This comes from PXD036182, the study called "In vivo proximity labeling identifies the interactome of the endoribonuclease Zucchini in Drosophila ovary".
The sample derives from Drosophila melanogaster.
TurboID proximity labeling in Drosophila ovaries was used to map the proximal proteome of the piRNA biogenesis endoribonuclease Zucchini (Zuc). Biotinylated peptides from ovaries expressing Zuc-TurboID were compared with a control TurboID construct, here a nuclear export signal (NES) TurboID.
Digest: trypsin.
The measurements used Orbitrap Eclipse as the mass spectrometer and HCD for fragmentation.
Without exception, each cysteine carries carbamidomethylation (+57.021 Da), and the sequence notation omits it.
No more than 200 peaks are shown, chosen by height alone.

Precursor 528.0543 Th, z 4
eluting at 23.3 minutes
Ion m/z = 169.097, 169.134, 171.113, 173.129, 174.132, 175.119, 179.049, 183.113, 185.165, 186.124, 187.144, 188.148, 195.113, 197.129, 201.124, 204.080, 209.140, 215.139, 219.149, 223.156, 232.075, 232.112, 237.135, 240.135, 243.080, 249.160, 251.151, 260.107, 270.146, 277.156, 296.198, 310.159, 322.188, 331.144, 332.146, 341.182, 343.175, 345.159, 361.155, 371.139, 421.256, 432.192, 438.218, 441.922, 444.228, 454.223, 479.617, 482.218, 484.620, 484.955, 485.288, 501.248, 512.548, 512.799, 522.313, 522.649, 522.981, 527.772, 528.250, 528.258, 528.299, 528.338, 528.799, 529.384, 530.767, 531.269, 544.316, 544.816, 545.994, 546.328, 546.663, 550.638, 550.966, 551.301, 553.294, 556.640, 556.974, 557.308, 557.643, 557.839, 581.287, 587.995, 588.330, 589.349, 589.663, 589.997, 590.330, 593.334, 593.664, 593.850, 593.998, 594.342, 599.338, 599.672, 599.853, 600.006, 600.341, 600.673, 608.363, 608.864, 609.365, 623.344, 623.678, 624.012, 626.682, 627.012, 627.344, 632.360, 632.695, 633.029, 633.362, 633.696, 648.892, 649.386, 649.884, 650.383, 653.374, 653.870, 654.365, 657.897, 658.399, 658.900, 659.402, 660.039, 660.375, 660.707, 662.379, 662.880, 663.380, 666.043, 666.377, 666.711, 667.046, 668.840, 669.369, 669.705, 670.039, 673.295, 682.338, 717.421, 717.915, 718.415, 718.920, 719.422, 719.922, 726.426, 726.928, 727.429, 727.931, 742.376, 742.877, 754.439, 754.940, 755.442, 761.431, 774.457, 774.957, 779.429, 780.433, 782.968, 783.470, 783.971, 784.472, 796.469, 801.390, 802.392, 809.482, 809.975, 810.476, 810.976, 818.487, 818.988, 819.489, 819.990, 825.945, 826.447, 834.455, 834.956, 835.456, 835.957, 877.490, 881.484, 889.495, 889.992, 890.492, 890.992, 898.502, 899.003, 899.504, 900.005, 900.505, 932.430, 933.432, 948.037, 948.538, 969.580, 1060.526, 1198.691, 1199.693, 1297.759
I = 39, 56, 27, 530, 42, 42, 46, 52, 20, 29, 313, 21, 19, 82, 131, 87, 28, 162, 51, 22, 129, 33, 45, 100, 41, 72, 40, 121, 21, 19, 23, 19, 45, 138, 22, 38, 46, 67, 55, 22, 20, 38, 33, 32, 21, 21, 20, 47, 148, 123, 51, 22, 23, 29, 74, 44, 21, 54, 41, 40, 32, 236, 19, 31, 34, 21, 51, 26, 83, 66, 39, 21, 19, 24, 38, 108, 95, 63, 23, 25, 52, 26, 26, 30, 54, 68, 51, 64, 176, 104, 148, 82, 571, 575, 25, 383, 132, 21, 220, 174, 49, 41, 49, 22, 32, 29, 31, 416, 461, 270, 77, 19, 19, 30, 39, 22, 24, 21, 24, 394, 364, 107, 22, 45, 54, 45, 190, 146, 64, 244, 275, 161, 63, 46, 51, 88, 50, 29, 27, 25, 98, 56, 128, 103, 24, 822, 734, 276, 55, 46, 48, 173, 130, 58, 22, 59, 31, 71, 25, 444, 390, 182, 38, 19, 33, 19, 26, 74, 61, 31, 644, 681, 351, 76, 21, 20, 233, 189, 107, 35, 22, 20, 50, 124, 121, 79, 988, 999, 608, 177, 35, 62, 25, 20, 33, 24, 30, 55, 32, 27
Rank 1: LTVCALHVTQTARERILK
Chance of being right: 99%
Formula: C91H161N29O26S
Precursor mass error: -0.3 ppm
Explained intensity: 75%
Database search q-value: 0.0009
Protein's organism: Drosophila melanogaster
Measured neutral mass: 2108.188 Da
Residues the ladder does not order: Q10-R15, I16-K18
Peak assignments: 173.13 -> internal TV-CO, 174.13 -> internal TV-CO isotope, 183.11 -> internal TV-H2O, 187.14 -> y3++, 197.13 -> b2-H2O+, 201.12 -> internal TV, 204.08 -> internal CA-CO, 209.14 -> internal HV-CO, 215.14 -> b2+, 223.16 -> internal LH-CO, 232.08 -> internal CA, 232.11 -> internal VC-CO, 237.14 -> internal HV, 251.15 -> internal LH, 260.11 -> internal VC, 296.20 -> b3-H2O+, 322.19 -> internal ALH, 331.14 -> internal VCA, 332.15 -> internal VCA isotope, 345.16 -> internal CAL, 361.16 -> internal TVC, 421.26 -> internal ALHV, 432.19 -> internal TVCA, 444.23 -> internal VCAL, 482.22 -> internal CALH, 484.62 -> y12+++, 484.96 -> y12+++ isotope, 485.29 -> y12+++ 2nd isotope, 522.31 -> y13+++, 522.65 -> y13+++ isotope, 522.98 -> y13+++ 2nd isotope, 545.99 -> y14+++, 546.33 -> y14+++ isotope, 546.66 -> y14+++ 2nd isotope, 553.29 -> b10-H2O++, 557.84 -> y9++, 599.34 -> y15+++, 599.67 -> y15+++ isotope, 599.85 -> y10-NH3++, 600.01 -> y15+++ 2nd isotope, 600.34 -> y15+++ 3rd isotope, 608.36 -> y10++, 608.86 -> y10++ isotope, 609.37 -> y10++ 2nd isotope, 632.36 -> y16+++, 632.70 -> y16+++ isotope, 633.03 -> y16+++ 2nd isotope, 633.36 -> y16+++ 3rd isotope, 648.89 -> y11-H2O++, 649.39 -> y11-NH3++, 649.88 -> y11-NH3++ isotope, 650.38 -> y11-NH3++ 2nd isotope, 657.90 -> y11++, 658.40 -> y11++ isotope, 658.90 -> y11++ 2nd isotope, 659.40 -> y11++ 3rd isotope, 666.04 -> y17+++, 666.38 -> y17+++ isotope, 666.71 -> y17+++ 2nd isotope, 667.05 -> y17+++ 3rd isotope, 717.42 -> y12-H2O++, 717.92 -> y12-NH3++, 718.42 -> y12-NH3++ isotope, 726.43 -> y12++, 726.93 -> y12++ isotope, 727.43 -> y12++ 2nd isotope, 727.93 -> y12++ 3rd isotope, 774.46 -> y13-NH3++, 774.96 -> y13-NH3++ isotope, 782.97 -> y13++, 783.47 -> y13++ isotope, 783.97 -> y13++ 2nd isotope, 784.47 -> y13++ 3rd isotope, 809.48 -> y14-H2O++, 809.98 -> y14-NH3++, 810.48 -> y14-NH3++ isotope, 810.98 -> y14-NH3++ 2nd isotope, 818.49 -> y14++, 818.99 -> y14++ isotope, 819.49 -> y14++ 2nd isotope, 819.99 -> y14++ 3rd isotope, 889.50 -> y15-H2O++, 889.99 -> y15-NH3++, 890.49 -> y15-NH3++ isotope, 890.99 -> y15-NH3++ 2nd isotope, 898.50 -> y15++, 899.00 -> y15++ isotope, 899.50 -> y15++ 2nd isotope, 900.01 -> y15++ 3rd isotope, 948.04 -> y16++, 948.54 -> y16++ isotope, 969.58 -> y8-NH3+, 1198.69 -> y10-NH3+, 1199.69 -> y10-NH3+ isotope, 1297.76 -> y11-NH3+